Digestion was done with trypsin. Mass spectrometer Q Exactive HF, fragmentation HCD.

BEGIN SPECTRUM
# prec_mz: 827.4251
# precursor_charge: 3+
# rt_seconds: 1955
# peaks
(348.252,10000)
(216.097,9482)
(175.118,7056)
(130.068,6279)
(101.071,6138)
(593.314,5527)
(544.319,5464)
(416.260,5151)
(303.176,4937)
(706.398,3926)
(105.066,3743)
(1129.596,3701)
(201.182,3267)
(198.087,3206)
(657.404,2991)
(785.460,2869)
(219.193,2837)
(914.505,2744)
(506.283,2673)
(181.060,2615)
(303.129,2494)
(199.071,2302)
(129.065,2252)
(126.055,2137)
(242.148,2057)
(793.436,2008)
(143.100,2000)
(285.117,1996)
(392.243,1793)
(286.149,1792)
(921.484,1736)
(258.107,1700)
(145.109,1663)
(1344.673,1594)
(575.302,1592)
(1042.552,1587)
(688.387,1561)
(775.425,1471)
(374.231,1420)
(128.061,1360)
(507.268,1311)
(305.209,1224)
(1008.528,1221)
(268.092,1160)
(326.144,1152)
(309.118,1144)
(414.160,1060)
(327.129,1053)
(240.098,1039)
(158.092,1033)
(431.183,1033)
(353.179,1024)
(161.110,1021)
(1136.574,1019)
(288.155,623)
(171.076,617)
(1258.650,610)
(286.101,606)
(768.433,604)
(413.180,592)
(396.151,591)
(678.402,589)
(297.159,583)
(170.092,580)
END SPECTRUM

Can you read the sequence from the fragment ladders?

For the precursor at m/z 827.4251 in charge state 3+, the neutral mass is 2479.253 Da.

y ladder as read from the C-terminus, with water plus a proton (19.018) as the base:
y1 175.118: +156.100 = R
y2 303.176: +128.058 = Q
y3 416.260: +113.084 = L/I
y4 544.319: +128.059 = Q
y5 657.404: +113.085 = L/I
y6 785.460: +128.056 = Q
y7 914.505: +129.045 = E
y8 1042.552: +128.047 = Q
y9 1129.596: +87.044 = S
y11 1344.673: +215.077 = a mass that would fit N + T, or Q + S
Subtract the last y ion from the whole peptide (MH+): 1135.59 = an unassigned stretch

Start at 1.007 (a proton) and follow the b series from the N-terminus:
b1 392.243: +391.236 = S with the terminal +304.21
b2 506.283: +114.040 = N
b3 593.314: +87.031 = S
b4 706.398: +113.084 = L/I
b5 793.436: +87.038 = S
b6 921.484: +128.048 = Q
b7 1008.528: +87.044 = S
b8 1136.574: +128.046 = Q

Combined: (itraq8)-SNSLSQSQ{215.077}SQEQLQLQR. These steps give only the mass of each gap. I and L are not distinguished.

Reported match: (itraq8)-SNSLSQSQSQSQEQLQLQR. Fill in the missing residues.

215.077: SQ, 215.091 by calculation
Its calculated mass is 2479.257 Da, and the precursor gives 2479.253.

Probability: 99%
Annotation:
101.07 → imm(Q)
158.09 → y1-NH3
175.12 → y1
198.09 → int. SQ-H2O
216.10 → int. SQ
240.10 → int. QE-H2O
242.15 → int. QL
258.11 → int. QE
285.12 → int. SQS-H2O
286.15 → y2-NH3
288.16 → int. SLS
303.13 → int. SQS
303.18 → y2
305.21 → tag ion
392.24 → b1
416.26 → y3
506.28 → b2
544.32 → y4
575.30 → b3-H2O
593.31 → b3
657.40 → y5
678.40 → a4
688.39 → b4-H2O
706.40 → b4
768.43 → y6-NH3
775.43 → b5-H2O
785.46 → y6
793.44 → b5
914.51 → y7
921.48 → b6
1008.53 → b7
1042.55 → y8
1129.60 → y9
1136.57 → b8
1344.67 → y11